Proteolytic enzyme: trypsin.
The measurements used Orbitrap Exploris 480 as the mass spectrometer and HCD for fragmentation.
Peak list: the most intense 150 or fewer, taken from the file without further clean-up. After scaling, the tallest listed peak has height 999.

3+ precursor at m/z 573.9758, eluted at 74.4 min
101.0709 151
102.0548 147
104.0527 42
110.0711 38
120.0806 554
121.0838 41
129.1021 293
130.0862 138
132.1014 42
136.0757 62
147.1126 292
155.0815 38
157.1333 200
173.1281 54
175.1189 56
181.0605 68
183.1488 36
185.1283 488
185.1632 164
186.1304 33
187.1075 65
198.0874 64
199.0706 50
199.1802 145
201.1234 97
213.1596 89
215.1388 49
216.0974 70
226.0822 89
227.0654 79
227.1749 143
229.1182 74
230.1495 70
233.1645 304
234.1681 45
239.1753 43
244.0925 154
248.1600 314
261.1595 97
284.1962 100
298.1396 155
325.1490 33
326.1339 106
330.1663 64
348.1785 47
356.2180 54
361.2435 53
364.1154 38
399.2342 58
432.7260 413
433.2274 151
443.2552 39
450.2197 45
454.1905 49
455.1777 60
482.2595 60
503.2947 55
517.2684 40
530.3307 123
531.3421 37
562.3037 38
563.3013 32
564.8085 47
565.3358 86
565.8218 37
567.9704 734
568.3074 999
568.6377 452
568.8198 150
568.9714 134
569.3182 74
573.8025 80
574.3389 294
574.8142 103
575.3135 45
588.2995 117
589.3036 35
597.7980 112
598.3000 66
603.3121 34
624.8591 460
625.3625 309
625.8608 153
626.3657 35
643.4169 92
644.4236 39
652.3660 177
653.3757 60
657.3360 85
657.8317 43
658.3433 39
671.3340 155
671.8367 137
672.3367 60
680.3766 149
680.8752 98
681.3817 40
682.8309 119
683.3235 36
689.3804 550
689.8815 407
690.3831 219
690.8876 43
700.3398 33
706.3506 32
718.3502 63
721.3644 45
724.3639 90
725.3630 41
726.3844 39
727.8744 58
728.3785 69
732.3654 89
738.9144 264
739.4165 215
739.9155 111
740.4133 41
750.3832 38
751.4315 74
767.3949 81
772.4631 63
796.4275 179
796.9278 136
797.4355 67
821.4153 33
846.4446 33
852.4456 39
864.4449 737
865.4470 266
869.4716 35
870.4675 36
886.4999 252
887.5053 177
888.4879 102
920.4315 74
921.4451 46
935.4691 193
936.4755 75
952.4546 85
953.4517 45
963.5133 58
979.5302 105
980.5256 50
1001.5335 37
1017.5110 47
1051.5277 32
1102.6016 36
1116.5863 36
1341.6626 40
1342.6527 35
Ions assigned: y1 +K (147.1126), y2 +T (248.1600), y3 +I (361.2435), y5 +GF (565.3358), y6 +S (652.3660), y7 +V (751.4315), y9 +PM (979.5302), y11++ +IR (624.8591), y12++ +E (689.3804), y13++ +V (738.9144), y14++ +D (796.4275), b2 +QD (244.0925), y1-H2O (129.1021), y1-NH3 (130.0862), y2-H2O (230.1495), y12-H2O++ (680.3766), b2-H2O (226.0822), b2-NH3 (227.0654), b3-H2O (325.1490), b3-NH3 (326.1339), b4-H2O (454.1905), b4-NH3 (455.1777), b6-NH3 (724.3639), b7-NH3 (821.4153), b8-NH3 (952.4546), b9-NH3 (1051.5277), b11-H2O++ (597.7980), b12-H2O (1341.6626), b12-H2O++ (671.3340), b13-H2O++ (727.8744), a1 (101.0709), a2 (216.0974), parent-H2O+++ (567.9704), int(VS) (187.1075), int(VE-CO) (201.1234), int(IT) (215.1388), int(VE) (229.1182), int(FI-CO) (233.1645), int(FI) (261.1595), int(EIR) (399.2342), immonium E (102.0548), immonium M (104.0527), immonium F (120.0806), immonium F isotope (121.0838), int(FI-CO) isotope (234.1681), parent-H2O+++ isotope (568.3074), parent-H2O+++ 2nd isotope (568.6377), parent-H2O+++ 3rd isotope (568.9714), b11-H2O++ isotope (598.3000), y11++ isotope (625.3625), y11++ 2nd isotope (625.8608), y11++ 3rd isotope (626.3657), b12-H2O++ isotope (671.8367), b12-H2O++ 2nd isotope (672.3367), y12-H2O++ isotope (680.8752), y12-H2O++ 2nd isotope (681.3817), y12++ isotope (689.8815), y12++ 2nd isotope (690.3831), y12++ 3rd isotope (690.8876), b6-NH3 isotope (725.3630), b13-H2O++ isotope (728.3785), y13++ isotope (739.4165), y13++ 2nd isotope (739.9155), y13++ 3rd isotope (740.4133), y14++ isotope (796.9278), y14++ 2nd isotope (797.4355), b8-NH3 isotope (953.4517), y9 isotope (980.5256)
Leading candidate: QDVEIRPMVSGFITK
Reliability: 0.99
Elemental formula: C76H126N20O23S
Calculated monoisotopic mass: 1718.9025 Da
Matched intensity: 59%
Bond coverage: 11 of 14
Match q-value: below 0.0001
Observed mass: 1718.906 Da
Order not shown by the fragments: I5-R6, P7-M8, G11-F12
Probable co-eluting peptide: ALVPGFISTDK (2+), giving b2 (185.1283), b3 (284.1962), y4 (450.2197), y5 (563.3013), y7 (767.3949), y8 (864.4449), b9 (886.4999), y9 (963.5133), b10 (1001.5335)